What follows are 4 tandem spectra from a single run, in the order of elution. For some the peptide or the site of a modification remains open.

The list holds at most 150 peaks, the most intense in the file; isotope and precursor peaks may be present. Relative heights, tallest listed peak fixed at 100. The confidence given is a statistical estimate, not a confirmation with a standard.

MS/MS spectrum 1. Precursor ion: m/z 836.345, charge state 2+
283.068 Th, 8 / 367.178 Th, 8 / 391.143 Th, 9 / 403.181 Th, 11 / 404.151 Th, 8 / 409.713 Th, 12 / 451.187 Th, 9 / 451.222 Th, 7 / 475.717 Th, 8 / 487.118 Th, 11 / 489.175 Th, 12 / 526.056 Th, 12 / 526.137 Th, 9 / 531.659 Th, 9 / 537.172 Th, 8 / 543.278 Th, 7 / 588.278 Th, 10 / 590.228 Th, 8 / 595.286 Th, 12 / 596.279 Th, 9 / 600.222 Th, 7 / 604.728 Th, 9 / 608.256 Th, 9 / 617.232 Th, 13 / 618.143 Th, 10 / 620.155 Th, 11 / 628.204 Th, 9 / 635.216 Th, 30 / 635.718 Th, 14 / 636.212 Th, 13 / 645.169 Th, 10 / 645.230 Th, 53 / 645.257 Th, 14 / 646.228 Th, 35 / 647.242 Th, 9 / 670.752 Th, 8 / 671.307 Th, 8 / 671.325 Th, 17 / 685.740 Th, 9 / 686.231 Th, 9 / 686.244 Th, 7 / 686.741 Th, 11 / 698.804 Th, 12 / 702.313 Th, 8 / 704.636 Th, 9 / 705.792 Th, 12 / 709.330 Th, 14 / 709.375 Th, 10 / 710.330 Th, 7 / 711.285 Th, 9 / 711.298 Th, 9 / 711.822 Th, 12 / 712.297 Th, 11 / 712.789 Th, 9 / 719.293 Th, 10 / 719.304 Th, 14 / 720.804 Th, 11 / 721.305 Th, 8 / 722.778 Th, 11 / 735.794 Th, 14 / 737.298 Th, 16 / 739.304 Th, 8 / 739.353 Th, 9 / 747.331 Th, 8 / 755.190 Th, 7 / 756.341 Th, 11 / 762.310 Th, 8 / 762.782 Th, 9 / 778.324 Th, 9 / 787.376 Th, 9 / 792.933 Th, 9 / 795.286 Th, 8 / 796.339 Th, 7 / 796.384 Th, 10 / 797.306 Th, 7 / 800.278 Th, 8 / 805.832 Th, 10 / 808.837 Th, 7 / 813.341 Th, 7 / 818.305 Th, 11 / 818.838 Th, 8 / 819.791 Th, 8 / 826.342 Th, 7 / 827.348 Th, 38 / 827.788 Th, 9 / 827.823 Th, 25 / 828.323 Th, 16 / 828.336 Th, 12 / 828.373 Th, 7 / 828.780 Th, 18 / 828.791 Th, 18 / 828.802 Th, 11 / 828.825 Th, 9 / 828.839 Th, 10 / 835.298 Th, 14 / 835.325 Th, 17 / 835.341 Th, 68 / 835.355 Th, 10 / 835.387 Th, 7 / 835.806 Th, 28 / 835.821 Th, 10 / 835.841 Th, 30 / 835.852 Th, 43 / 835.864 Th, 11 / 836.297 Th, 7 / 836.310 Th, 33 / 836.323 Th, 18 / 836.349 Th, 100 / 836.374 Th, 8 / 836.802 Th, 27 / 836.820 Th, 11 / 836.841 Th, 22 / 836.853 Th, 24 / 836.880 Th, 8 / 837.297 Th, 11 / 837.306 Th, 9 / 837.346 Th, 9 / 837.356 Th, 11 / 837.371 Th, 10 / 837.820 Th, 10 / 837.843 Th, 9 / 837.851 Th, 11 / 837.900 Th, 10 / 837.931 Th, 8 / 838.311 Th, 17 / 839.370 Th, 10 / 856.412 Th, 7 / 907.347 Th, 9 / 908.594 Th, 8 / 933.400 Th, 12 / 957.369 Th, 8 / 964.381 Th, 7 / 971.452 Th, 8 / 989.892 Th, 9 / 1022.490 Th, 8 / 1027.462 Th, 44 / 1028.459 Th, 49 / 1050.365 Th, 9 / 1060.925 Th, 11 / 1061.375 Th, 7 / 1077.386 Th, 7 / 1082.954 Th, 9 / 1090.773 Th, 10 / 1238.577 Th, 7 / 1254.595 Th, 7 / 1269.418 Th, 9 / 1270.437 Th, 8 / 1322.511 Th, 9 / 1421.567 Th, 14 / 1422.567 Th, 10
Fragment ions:
* 595.286 = y4
* 709.330 = y5 +N
* 1027.462 = y8 +GNF
* 1254.595 = y10 +NL
* 711.298 = y11++ +S(ph)
* 645.230 = b5
* 839.370 = y6-NH3
* 628.204 = b5-NH3
* 617.232 = a5
* 827.348 = precursor-H2O++
* 827.823 = precursor-NH3++
* 836.349 = precursor++
* 646.228 = b5 isotope
* 710.330 = y5 isotope
* 828.323 = precursor-NH3++ isotope
* 1028.459 = y8 isotope
First choice: YSS(ph)NLGNFNYEQR
How sure: 0.65
Could also be: YS(ph)SNLGNFNYEQR, probability 0.15; Y(ph)SSNLGNFNYEQR, probability 0.05
Same sequence; the site is what is uncertain.
Organism: Homo sapiens

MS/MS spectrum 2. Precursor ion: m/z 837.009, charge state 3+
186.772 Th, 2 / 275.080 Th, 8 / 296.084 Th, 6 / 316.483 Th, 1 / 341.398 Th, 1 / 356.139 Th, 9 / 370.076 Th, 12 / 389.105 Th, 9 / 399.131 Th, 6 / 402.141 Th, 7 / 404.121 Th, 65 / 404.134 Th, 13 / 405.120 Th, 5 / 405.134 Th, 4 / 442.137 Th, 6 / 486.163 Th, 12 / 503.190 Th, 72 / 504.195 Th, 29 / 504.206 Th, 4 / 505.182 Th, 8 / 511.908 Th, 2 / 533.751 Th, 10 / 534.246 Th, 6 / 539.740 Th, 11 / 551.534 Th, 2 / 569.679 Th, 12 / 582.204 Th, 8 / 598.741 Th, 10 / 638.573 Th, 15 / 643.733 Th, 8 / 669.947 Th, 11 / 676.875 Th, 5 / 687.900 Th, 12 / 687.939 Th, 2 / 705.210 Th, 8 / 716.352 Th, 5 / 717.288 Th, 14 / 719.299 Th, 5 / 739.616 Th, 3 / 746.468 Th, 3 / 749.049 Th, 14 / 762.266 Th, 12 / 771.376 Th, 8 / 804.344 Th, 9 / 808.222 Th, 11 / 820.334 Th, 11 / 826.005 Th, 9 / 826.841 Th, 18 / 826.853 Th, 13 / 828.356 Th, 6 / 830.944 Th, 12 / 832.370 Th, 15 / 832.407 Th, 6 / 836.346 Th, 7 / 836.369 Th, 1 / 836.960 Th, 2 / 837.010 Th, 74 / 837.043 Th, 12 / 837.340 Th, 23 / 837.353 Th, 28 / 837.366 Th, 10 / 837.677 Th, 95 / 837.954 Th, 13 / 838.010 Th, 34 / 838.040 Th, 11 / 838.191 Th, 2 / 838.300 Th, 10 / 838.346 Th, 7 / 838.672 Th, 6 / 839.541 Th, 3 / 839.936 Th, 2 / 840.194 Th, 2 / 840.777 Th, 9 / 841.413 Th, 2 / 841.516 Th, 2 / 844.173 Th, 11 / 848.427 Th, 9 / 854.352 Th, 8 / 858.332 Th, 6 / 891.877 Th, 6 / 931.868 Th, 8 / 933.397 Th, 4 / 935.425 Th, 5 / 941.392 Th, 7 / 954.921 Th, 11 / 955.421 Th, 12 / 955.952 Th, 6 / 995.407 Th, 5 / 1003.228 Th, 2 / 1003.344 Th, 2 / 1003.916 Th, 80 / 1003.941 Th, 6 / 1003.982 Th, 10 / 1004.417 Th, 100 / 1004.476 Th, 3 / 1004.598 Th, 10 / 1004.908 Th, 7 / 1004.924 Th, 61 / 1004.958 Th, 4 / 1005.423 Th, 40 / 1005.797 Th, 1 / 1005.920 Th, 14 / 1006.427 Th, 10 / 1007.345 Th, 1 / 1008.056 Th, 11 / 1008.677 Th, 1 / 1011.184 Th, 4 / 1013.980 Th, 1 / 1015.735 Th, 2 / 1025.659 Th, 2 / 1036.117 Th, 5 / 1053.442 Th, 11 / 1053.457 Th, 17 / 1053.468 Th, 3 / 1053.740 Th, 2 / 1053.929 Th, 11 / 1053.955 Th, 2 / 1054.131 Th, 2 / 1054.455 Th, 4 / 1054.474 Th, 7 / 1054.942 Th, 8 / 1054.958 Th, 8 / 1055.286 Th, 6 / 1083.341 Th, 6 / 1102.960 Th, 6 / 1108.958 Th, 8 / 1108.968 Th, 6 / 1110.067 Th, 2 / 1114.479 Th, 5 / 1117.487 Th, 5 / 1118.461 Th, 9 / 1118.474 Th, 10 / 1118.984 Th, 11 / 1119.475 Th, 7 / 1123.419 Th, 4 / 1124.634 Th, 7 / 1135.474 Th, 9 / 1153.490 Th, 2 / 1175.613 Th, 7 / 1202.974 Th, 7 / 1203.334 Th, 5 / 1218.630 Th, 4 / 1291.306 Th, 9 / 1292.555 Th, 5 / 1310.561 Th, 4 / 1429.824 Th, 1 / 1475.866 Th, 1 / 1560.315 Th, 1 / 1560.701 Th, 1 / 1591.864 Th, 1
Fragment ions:
* 717.288 = y5
* 854.352 = y6 +H
* 533.751 = y8++ +LV
* 1310.561 = y10 +ED
* 1003.916 = y16++
* 1053.457 = y17++ +V
* 275.080 = b2 +NC(cam)
* 404.121 = b3 +E
* 503.190 = b4 +V
* 858.332 = b7 +PEE
* 1292.555 = y10-H2O
* 995.407 = y16-NH3++
* 1108.968 = y18-H2O++
* 486.163 = b4-NH3
* 804.344 = precursor-H3PO4+++
* 837.010 = precursor+++
* 442.137 = int. PTY(ph)
* 405.120 = b3 isotope
* 504.195 = b4 isotope
* 837.340 = precursor+++ isotope
* 1004.417 = y16++ isotope
First choice: NC(cam)EVPEEPEDEDLVHPTY(ph)EK
How sure: 0.90
Organism: Homo sapiens

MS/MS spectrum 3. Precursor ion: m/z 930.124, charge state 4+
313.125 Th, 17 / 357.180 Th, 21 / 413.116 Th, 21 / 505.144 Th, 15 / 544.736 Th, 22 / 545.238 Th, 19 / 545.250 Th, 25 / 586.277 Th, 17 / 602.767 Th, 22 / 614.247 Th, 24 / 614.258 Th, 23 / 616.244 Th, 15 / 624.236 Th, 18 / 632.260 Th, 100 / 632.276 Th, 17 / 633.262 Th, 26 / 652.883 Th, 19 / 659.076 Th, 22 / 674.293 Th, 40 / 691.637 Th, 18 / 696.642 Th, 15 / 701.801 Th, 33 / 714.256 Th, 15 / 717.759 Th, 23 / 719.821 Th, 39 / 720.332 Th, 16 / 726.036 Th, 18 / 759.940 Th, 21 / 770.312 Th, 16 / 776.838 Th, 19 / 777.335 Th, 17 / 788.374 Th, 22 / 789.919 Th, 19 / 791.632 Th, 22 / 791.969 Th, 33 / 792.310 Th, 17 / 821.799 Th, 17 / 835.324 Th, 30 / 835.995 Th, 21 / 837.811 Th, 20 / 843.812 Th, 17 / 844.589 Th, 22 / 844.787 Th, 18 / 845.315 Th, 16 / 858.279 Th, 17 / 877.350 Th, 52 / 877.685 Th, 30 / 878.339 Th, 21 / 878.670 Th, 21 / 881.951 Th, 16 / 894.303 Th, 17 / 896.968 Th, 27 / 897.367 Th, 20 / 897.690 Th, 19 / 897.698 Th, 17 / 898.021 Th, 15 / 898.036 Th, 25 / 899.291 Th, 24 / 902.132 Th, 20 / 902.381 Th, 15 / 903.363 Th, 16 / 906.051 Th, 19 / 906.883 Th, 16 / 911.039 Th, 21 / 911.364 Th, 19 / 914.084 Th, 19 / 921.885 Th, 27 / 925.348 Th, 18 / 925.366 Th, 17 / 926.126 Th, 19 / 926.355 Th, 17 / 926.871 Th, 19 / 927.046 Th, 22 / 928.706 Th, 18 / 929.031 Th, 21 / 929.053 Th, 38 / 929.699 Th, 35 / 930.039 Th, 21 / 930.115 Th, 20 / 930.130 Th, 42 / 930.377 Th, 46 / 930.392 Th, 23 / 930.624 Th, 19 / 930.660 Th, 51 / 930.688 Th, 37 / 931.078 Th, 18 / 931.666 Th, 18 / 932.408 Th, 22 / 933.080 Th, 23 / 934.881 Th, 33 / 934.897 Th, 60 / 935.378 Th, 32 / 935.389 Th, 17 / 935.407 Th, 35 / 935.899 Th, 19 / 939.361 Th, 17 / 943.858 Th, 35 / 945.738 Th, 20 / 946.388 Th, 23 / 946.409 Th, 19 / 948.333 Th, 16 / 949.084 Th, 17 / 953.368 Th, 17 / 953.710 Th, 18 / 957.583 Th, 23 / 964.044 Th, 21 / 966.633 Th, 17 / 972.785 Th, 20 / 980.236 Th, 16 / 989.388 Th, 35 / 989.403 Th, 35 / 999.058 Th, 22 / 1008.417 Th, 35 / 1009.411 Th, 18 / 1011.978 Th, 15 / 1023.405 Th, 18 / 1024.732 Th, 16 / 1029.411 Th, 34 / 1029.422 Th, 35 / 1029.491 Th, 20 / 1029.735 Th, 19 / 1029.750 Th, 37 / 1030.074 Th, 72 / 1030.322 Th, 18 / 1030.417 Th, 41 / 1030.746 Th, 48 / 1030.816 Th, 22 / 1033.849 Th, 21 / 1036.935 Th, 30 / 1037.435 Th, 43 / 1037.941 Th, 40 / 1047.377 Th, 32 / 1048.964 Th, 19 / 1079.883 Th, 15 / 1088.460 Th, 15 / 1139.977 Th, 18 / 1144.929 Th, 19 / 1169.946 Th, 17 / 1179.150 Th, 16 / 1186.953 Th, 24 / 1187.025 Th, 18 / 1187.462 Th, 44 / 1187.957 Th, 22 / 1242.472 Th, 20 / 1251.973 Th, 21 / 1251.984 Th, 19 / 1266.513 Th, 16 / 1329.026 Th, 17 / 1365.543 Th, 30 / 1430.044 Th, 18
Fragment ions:
* 776.838 = y14++
* 934.881 = y18++
* 1008.417 = y19++ +F
* 1036.935 = y20++ +G
* 691.637 = y20+++
* 1186.953 = y22++ +GY(ph)
* 791.632 = y22+++
* 877.350 = y24+++ +QE
* 953.368 = y26+++ +EV
* 1029.411 = y28+++ +PM
* 632.260 = b7
* 989.403 = b10 +PME
* 1088.460 = b11 +V
* 897.367 = y17-H2O++
* 1242.472 = y23-H2O++
* 614.258 = b7-H2O
* 505.144 = int. GY(ph)GF
* 633.262 = b7 isotope
* 777.335 = y14++ isotope
* 791.969 = y22+++ isotope
* 792.310 = y22+++ 2nd isotope
* 877.685 = y24+++ isotope
* 935.378 = y18++ isotope
* 935.389 = y18++ isotope
* 953.710 = y26+++ isotope
* 1037.435 = y20++ isotope
* 1037.941 = y20++ 2nd isotope
* 1187.462 = y22++ isotope
* 1187.957 = y22++ 2nd isotope
First choice: QGSGSSQPMEVQEGY(ph)GFGSGDDPY(ph)SSAEPHVSGVK
How sure: 0.90
Organism: Homo sapiens

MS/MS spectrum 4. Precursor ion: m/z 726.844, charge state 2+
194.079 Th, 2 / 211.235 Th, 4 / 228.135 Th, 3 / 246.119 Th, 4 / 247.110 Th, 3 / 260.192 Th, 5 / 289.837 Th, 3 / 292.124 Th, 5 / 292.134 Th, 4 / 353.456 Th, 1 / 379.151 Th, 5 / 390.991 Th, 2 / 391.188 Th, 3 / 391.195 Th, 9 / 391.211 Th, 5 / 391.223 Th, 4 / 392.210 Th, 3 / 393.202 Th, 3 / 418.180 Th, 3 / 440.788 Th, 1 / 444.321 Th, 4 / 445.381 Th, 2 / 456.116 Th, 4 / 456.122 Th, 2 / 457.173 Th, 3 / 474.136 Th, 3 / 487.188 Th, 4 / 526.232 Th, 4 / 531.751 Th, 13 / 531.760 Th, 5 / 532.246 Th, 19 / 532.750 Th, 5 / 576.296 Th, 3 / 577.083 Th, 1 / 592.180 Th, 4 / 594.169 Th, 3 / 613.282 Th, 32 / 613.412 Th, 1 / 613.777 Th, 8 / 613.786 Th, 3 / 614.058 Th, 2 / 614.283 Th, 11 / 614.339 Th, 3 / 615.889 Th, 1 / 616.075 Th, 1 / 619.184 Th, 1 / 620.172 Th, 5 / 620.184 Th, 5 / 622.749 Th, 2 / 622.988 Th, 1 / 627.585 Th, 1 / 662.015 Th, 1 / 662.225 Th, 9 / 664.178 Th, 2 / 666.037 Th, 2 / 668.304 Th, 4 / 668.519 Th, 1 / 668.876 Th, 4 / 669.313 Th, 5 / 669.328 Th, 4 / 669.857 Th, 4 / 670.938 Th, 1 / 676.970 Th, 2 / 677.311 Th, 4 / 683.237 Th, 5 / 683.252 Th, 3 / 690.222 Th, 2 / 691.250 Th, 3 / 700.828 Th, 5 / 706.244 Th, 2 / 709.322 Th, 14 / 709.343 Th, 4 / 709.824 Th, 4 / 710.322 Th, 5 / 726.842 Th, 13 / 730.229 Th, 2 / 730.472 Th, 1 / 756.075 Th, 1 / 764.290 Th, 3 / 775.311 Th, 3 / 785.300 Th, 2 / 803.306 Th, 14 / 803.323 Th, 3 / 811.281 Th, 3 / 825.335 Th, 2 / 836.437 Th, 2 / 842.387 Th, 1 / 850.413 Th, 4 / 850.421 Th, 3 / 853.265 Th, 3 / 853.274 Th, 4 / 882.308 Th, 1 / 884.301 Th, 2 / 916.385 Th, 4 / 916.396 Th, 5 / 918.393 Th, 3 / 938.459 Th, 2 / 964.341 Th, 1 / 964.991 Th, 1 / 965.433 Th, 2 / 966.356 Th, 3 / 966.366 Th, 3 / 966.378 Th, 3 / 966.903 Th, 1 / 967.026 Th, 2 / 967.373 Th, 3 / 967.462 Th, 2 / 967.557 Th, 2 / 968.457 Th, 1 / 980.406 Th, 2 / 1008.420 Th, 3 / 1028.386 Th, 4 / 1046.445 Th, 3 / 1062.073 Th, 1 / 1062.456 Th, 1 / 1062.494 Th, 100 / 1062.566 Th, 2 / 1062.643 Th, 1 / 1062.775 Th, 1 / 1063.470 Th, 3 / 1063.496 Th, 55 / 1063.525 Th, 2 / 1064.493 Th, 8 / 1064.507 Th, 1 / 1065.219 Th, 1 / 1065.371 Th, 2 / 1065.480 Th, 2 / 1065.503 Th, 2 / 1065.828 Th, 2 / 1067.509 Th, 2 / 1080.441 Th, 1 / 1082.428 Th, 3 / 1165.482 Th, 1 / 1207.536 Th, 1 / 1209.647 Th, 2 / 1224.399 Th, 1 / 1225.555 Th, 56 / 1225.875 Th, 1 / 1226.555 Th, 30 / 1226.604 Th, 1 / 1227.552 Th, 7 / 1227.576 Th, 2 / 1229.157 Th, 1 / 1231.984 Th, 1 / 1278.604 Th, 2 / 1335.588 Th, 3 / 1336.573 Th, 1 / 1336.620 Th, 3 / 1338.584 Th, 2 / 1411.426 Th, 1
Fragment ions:
* 444.321 = y4
* 850.413 = y6 +YY(ph)
* 965.433 = y7 +D
* 1062.494 = y8 +P
* 531.751 = y8++
* 1225.555 = y9 +Y
* 613.282 = y9++
* 677.311 = y10++ +Q
* 228.135 = b2 +VQ
* 391.195 = b3 +Y
* 1207.536 = y9-H2O
* 668.304 = y10-H2O++
* 726.842 = precursor++
* 619.184 = int. PDYY(ph)
* 690.222 = int. PDYY(ph)A
* 803.306 = int. PDYY(ph)AI
* 613.786 = y9++ isotope
* 1226.555 = y9 isotope
* 1227.552 = y9 2nd isotope
First choice: VQYPDYY(ph)AIIK
How sure: 0.50
Could also be: VQYPDY(ph)YAIIK, probability 0.45
Same sequence; the site is what is uncertain.
Organism: Homo sapiens

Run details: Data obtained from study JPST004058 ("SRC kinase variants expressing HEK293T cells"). Source species: Homo sapiens. Experimental condition: strain: HEK293T; material: cell lysate; extract: TiO2 phosphopeptide enrichment. Proteins were digested with trypsin.